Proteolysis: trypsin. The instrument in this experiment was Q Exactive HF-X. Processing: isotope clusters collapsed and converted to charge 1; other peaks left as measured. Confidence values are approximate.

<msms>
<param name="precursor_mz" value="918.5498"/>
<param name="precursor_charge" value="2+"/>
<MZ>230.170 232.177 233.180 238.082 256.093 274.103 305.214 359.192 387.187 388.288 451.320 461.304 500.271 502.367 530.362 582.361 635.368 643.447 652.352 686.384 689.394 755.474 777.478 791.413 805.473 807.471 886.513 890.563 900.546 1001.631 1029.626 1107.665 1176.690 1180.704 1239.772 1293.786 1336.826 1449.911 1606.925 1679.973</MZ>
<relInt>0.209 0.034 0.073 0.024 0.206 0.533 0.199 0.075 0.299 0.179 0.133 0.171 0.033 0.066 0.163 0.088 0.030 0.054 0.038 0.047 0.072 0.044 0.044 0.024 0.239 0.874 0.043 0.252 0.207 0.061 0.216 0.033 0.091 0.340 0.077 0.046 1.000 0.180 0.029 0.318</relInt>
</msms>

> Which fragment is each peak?
b3-H2O: 256.093
b3: 274.103
cleaved tag: 305.214
a4: 359.192
b4: 387.187
y1: 451.320
b5: 500.271
PK[TMTpro]-CO internal: 502.367
PK[TMTpro] internal: 530.362
y2: 582.361
LPK[TMTpro] internal: 643.447
PK[TMTpro]PQ internal: 755.474
y4: 807.471
PK[TMTpro]PQM internal: 886.513
a7: 1001.631
b7: 1029.626
y5: 1239.772
y6: 1336.826
y7: 1449.911

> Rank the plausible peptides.
[Acetyl]-SSGLLPK[TMTpro]PQMK[TMTpro] 99%

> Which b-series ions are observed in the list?
b3, b4, b5 and b7.

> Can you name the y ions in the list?
y1, y2, y4, y5, y6 and y7.

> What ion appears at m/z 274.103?
m/z 274.103 is b3: the first 3 residues (SSG), charge 1+.